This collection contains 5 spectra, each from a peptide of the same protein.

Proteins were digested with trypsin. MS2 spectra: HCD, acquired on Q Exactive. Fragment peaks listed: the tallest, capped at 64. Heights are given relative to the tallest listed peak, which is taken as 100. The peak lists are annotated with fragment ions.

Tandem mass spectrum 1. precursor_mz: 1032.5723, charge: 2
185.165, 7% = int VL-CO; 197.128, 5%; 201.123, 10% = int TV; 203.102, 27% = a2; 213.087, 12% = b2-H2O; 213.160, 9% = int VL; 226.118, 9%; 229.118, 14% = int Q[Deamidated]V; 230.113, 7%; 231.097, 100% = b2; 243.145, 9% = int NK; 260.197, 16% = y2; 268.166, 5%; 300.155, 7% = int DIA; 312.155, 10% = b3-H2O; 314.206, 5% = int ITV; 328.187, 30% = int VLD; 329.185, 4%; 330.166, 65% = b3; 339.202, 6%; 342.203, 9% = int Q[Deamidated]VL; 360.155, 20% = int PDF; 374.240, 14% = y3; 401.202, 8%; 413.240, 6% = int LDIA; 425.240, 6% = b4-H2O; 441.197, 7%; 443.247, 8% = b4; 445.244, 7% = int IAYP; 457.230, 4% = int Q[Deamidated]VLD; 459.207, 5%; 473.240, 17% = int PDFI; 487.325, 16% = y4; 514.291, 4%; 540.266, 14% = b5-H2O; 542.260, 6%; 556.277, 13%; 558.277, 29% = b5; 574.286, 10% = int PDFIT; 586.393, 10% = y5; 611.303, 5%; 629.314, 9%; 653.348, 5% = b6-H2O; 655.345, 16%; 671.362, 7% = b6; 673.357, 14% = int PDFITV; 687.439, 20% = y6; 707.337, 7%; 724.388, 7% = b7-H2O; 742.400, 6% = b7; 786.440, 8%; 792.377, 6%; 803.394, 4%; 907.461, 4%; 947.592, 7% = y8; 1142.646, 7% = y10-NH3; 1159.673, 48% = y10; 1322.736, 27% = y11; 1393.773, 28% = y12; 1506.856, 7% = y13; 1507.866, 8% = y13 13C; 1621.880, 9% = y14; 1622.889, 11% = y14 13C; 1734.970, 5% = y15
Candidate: TQ[Deamidated]VLDIAYPDFITVLNKL
How sure: high, 95%

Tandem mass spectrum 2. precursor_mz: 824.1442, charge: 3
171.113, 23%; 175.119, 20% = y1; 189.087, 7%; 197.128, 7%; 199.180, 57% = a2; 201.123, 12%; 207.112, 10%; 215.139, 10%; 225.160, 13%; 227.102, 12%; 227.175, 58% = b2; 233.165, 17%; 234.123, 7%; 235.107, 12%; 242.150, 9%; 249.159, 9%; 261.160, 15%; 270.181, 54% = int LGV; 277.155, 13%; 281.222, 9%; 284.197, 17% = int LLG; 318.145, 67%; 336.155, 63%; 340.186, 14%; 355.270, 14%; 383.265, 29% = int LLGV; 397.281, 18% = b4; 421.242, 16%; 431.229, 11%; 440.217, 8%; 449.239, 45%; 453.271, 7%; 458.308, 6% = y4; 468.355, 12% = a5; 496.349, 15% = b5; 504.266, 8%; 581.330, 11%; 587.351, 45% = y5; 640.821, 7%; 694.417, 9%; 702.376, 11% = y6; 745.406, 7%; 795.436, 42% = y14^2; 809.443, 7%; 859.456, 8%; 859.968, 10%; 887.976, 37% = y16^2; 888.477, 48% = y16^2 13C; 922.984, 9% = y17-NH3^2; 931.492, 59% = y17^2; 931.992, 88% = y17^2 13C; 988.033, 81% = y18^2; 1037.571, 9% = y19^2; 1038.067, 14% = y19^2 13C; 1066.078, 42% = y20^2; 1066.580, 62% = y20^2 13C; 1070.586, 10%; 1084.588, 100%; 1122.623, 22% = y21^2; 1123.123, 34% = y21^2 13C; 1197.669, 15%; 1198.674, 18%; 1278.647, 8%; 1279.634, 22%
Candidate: LLLGVLSGQPFSSVLTRN[Deamidated]EAVLR
How sure: very high, 98%

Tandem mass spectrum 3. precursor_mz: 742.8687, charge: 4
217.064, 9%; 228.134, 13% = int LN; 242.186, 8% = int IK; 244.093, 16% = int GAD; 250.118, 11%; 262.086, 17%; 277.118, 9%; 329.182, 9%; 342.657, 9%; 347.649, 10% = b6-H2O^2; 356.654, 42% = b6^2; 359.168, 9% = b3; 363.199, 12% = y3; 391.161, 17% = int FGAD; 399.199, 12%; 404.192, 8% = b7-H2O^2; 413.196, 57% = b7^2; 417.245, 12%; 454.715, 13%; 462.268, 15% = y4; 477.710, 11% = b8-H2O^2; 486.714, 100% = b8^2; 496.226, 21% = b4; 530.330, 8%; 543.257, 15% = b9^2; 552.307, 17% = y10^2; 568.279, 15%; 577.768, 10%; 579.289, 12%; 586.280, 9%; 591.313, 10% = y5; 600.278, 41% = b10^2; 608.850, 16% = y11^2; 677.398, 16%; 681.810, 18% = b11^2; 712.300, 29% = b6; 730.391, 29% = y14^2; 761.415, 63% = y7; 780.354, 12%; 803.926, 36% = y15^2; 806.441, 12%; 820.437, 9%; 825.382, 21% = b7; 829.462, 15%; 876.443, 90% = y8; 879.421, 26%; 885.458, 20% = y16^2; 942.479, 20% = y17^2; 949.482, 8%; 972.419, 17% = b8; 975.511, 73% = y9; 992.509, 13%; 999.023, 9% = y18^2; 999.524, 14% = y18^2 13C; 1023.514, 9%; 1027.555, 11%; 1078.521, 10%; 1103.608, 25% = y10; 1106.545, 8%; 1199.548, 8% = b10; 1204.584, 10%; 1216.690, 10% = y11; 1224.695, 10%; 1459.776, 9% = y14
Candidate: SRDHSELM[Oxidation]LNYFGADIKVN[Deamidated]GLEVTSR
How sure: very high, 99%

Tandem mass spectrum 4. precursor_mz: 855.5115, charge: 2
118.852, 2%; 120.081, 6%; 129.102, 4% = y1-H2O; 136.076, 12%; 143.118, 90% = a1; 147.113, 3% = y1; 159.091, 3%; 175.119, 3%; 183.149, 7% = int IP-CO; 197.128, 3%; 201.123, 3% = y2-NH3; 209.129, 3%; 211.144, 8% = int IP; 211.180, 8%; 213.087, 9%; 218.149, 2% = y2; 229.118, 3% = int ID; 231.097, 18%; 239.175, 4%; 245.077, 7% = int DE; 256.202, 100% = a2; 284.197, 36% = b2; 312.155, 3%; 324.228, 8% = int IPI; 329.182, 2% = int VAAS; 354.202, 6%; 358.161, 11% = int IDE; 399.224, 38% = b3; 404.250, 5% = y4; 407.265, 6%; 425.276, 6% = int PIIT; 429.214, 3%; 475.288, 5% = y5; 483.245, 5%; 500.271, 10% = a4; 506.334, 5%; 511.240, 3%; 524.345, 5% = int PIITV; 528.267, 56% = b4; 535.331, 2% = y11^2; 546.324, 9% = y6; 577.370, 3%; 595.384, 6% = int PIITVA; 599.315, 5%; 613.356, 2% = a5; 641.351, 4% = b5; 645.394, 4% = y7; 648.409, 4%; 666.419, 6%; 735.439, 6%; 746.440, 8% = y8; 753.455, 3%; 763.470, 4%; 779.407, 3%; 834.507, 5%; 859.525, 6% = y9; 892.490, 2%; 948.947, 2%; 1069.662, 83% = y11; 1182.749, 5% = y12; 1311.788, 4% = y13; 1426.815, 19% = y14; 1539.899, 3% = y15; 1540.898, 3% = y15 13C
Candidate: [Carbamidomethyl]-LIDEIPIITVAASVAK
How sure: high, 85%
Other possibilities: another sequence or form - very low, 15%

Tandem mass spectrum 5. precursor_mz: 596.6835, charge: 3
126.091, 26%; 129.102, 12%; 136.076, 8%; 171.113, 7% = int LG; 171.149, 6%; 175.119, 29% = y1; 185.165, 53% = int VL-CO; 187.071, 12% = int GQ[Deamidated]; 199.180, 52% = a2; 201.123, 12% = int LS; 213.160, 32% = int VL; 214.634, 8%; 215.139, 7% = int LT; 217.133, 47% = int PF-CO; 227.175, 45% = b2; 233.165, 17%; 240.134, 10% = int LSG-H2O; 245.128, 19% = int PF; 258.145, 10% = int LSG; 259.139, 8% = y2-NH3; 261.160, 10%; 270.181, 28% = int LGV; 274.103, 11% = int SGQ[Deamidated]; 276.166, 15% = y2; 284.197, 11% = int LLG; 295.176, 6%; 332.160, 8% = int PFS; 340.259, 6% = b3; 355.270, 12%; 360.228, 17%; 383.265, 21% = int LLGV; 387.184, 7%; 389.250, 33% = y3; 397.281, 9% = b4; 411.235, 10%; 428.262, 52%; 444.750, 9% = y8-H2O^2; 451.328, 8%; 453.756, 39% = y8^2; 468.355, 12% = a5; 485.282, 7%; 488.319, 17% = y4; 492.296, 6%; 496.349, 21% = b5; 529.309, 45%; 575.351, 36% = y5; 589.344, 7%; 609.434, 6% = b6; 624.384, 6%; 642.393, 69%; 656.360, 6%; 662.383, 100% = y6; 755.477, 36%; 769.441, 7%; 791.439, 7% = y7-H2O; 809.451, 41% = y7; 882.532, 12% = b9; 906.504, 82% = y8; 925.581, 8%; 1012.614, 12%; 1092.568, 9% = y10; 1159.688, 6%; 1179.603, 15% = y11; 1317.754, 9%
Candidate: LLLGVLSGQ[Deamidated]PFSSVLTR
How sure: very high, 98%

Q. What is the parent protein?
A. 3-phosphoshikimate 1-carboxyvinyltransferase (aroA, A3DGD9, Acetivibrio thermocellus).

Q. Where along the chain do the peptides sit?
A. LLLGVLSGQPFSSVLTR (96-112), LLLGVLSGQPFSSVLTRNEAVLR (96-118), SRDHSELMLNYFGADIKVNGLEVTSR (190-215), LIDEIPIITVAASVAK (310-325), TQVLDIAYPDFITVLNKL (406-423).

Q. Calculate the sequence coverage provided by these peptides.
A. Of the 423 residues in the protein, the peptides cover 83, or 20%.